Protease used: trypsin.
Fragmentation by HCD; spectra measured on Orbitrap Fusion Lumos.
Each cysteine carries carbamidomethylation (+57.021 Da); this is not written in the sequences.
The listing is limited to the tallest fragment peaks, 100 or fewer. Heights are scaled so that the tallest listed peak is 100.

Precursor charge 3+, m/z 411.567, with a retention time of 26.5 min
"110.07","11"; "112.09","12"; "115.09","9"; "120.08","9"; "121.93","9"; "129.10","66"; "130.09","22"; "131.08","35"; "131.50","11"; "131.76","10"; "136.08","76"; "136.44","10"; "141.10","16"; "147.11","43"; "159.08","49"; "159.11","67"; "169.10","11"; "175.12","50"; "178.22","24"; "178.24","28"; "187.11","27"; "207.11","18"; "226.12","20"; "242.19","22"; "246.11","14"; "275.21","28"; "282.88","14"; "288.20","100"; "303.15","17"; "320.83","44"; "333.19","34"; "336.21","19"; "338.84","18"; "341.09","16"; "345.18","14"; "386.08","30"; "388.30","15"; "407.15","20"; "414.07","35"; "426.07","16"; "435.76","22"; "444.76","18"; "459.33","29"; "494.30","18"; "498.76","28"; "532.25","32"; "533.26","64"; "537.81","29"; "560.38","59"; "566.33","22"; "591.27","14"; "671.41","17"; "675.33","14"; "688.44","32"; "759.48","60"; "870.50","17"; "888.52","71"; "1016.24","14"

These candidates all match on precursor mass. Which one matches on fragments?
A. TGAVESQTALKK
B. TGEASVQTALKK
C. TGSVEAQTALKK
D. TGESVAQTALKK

C = TGSVEAQTALKK. Matches among the b and y ions: 8 for A, 8 for B, 14 for C and 9 for D.

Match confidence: high
Marked peaks:
* 129.10 = y1-H2O
* 130.09 = y1-NH3
* 131.08 = a2
* 147.11 = y1
* 159.08 = b2
* 246.11 = b3
* 275.21 = y2
* 336.21 = y6-NH3(2+)
* 345.18 = b4
* 435.76 = y8-H2O(2+)
* 444.76 = y8(2+)
* 459.33 = y4
* 494.30 = y9(2+)
* 537.81 = y10(2+)
* 560.38 = y5
* 566.33 = y11(2+)
* 671.41 = y6-NH3
* 688.44 = y6
* 759.48 = y7
* 870.50 = y8-H2O
* 888.52 = y8